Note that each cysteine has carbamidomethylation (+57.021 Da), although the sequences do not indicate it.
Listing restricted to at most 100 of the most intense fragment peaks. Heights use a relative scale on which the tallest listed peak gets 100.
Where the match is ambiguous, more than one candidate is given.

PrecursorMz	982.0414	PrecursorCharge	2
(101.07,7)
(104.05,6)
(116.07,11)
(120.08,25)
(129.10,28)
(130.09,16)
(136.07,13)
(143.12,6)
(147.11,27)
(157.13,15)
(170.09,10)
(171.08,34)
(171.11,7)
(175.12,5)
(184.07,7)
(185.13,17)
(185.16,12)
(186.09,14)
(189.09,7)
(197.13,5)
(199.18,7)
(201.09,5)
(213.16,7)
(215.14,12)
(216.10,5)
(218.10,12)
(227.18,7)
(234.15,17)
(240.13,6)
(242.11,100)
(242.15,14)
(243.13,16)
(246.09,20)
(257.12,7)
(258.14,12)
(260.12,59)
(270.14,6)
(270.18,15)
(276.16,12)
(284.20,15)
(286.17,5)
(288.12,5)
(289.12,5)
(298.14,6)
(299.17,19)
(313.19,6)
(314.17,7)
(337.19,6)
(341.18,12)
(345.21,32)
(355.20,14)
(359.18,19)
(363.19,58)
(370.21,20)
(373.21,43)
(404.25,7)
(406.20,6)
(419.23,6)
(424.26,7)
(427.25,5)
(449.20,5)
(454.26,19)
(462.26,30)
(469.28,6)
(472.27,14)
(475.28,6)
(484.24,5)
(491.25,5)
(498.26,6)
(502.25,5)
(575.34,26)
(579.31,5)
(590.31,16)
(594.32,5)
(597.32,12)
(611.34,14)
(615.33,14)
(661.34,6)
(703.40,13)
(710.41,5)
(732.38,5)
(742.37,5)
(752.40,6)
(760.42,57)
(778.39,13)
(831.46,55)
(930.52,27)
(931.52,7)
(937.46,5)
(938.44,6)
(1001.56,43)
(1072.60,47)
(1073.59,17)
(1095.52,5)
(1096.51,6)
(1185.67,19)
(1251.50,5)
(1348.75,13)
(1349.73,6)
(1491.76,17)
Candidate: STAIVE[Methyl]YIAAVAGQLVSEK, probability 90%
Mods: methylation on E6
Chemical formula: C88H147N21O29
Theoretical neutral mass: 1962.0674 Da
Share of listed intensity explained: 72%
Cleavages seen: 17 of 18
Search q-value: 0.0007
From protein: Elongation factor 3 (NCU07922, Q7S9Z6)
Species: Neurospora crassa
Measured neutral mass: 1962.068 Da
Order taken from the database: S1-T2
Peak annotations:
mz,ion
101.07,imm Q
129.10,y1-H2O
130.09,y1-NH3
136.07,imm Y
143.12,int(AV-CO)
147.11,y1
157.13,int(AI-CO)
171.08,b2-H2O
171.11,int(AV)
185.13,int(AI)
185.16,int(IV-CO)
186.09,int(GQ)
189.09,b2
213.16,int(IV)
215.14,int(VE[Methyl]-CO)
242.11,b3-H2O
242.15,int(QL)
243.13,int(VE[Methyl])
257.12,int(AGQ)
258.14,y2-H2O
260.12,b3
276.16,y2
284.20,int(AIV)
286.17,int(TAI)
299.17,int(GQL)
313.19,int(AAVA)
345.21,a4
355.20,b4-H2O
363.19,y3
370.21,int(AGQL)
373.21,b4
406.20,int(VE[Methyl]Y)
419.23,int(YIAA)
454.26,b5-H2O
462.26,y4
472.27,b5
491.25,int(E[Methyl]YIA)
575.34,y5
597.32,b6-H2O
615.33,b6
703.40,y6
760.42,y7
778.39,b7
831.46,y8
930.52,y9
1001.56,y10
1072.60,y11
1185.67,y12
1348.75,y13

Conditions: The sample analysed here came from Neurospora crassa. Experimental condition: strain: FGSC 2489; genotype: wild type; medium: Vogel's salts, pre-grown on 2% sucrose; treatment: glucomannodextrins; dose: 2 mM; time: 2 minute. Proteolysis was carried out with trypsin. The data come from Q Exactive.